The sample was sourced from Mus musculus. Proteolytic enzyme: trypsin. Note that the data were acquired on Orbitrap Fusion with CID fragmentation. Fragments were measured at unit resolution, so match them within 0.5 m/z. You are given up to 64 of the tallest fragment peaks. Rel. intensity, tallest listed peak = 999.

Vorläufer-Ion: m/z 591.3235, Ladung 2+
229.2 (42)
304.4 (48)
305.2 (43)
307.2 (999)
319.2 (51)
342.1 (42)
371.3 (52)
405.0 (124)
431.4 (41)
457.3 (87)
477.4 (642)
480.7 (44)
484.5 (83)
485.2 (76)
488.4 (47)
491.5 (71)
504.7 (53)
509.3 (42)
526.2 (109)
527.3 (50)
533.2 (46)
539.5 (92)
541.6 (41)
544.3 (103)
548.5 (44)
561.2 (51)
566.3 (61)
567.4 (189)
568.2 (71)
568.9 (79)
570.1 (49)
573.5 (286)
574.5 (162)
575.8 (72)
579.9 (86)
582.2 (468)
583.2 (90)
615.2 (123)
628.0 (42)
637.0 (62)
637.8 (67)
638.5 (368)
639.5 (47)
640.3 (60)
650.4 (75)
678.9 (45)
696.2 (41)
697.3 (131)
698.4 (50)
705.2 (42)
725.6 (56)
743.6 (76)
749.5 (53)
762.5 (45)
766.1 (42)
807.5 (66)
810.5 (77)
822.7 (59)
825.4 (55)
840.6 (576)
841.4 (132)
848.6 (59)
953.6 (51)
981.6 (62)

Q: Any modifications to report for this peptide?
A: Yes. What should be reported: a heavy SILAC label on R11.

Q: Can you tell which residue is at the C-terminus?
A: Arginine, R.

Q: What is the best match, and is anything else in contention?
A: LDIDSAPITAR[Label:13C(6)15N(4)]
Est. probability: 99%

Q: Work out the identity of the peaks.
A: {"567.4": "y5", "638.5": "y6 +A", "840.6": "y8 +DS", "953.6": "y9 +I", "477.4": "y9++", "229.2": "b2 +LD", "457.3": "b4 +ID", "544.3": "b5 +S", "615.2": "b6 +A", "825.4": "b8 +PI", "526.2": "b5-H2O", "807.5": "b8-H2O", "582.2": "p-H2O++", "527.3": "b5-H2O isotope", "568.2": "y5 isotope", "639.5": "y6 isotope"}

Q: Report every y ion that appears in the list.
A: y5, y6, y8 and y9.

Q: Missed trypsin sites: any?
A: None.

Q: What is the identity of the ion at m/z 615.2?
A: The peak at m/z 615.2 belongs to b6, i.e. the first 6 residues (LDIDSA), charge 1+.

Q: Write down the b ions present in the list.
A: b2, b4, b5, b6 and b8.